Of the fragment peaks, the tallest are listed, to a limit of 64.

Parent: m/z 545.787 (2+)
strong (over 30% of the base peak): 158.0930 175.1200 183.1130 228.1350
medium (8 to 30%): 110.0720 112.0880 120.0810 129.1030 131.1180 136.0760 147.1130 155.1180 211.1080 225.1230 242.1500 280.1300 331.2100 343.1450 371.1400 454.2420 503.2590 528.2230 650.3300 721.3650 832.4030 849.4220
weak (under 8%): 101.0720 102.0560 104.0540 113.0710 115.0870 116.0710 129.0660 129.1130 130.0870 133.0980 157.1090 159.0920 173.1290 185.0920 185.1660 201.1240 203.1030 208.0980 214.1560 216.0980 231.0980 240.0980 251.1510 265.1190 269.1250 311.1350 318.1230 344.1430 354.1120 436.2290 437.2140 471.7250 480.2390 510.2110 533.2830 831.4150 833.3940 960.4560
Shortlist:
1. LQQAFGDGVR [0.99]
Modifications: none
Chemical formula: C47H75N15O15
Calculated mass: 1089.5567 Da
Intensity explained: 37%
Bonds covered: 6 of 9
Protein: Phosphoglycerate mutase (NCU04016, Q1K613)
Position in protein: 289-298
Organism: Neurospora crassa
Measured neutral mass: 1089.559 Da
Matched peaks: {"101.0720": "imm. Q", "112.0880": "imm. R-17", "120.0810": "imm. F", "129.1130": "imm. R", "157.1090": "y1-18", "158.0930": "y1-17", "175.1200": "y1", "214.1560": "a2", "225.1230": "b2-17", "242.1500": "b2", "331.2100": "y3", "480.2390": "y9-18^2+", "503.2590": "y5", "650.3300": "y6", "721.3650": "y7", "831.4150": "y8-18", "832.4030": "y8-17", "849.4220": "y8", "960.4560": "y9-17"}

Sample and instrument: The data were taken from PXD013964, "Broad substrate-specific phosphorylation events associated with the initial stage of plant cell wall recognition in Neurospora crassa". Sampled organism(s): Neurospora crassa. Recorded for this sample: strain: FGSC 2489; genotype: wild type; medium: Vogel's salts, pre-grown on 2% sucrose; treatment: D-xylose; dose: 2 mM; time: 2 minute. The digestion used trypsin. Instrument = Q Exactive.